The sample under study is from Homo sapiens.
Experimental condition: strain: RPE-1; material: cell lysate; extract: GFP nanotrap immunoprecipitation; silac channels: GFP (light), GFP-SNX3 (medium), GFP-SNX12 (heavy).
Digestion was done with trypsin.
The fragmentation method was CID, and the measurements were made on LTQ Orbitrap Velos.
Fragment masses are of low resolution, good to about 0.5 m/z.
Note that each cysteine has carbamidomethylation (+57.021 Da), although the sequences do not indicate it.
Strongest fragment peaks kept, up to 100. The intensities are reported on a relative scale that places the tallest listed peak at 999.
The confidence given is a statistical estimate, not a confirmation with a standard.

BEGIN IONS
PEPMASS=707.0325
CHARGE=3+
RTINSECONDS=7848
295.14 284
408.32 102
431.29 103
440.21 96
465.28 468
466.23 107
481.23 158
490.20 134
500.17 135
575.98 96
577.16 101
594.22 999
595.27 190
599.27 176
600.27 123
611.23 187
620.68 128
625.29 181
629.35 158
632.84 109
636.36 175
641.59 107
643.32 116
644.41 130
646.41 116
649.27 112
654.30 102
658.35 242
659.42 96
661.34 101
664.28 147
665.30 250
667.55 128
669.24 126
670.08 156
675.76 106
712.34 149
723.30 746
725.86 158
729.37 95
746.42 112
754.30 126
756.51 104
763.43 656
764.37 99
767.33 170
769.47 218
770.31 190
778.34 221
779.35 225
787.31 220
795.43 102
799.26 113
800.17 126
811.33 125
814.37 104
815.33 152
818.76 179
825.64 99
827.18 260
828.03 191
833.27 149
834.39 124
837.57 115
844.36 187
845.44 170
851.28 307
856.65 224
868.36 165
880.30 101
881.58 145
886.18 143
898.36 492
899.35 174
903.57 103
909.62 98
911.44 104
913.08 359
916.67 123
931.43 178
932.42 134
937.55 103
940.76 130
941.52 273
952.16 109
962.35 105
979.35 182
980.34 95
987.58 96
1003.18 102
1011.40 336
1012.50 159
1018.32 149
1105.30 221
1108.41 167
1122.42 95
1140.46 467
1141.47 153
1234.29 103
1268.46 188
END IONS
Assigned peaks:
295.14	y2
465.28	y4
594.22	y5
723.30	y6
851.28	y7
979.35	y8
1108.41	y9
611.23	y10^2+
500.17	b5
599.27	b6
712.34	b7
898.36	b9
1011.40	b10
1140.46	b11
1268.46	b12
763.43	b14^2+
913.08	b17^2+
577.16	y5-NH3
833.27	y7-H2O
962.35	y8-NH3
466.23	y4 isotope
595.27	y5 isotope
899.35	b9 isotope
980.34	y8 isotope
1012.50	b10 isotope
1141.47	b11 isotope
Candidate: TPMGIVLDALEQQEEGINR(+6) (prob. 99%)
Molecular formula: C83[13C]6H149N25O32S
Calculated mass: 2118.0722 Da
Precursor error: +1.6 ppm
Bonds covered: 11 of 18
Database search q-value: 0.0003
Species: Homo sapiens
Order not fixed by the main ion series: T1-I5, D8-A9, G16-I17, N18-R19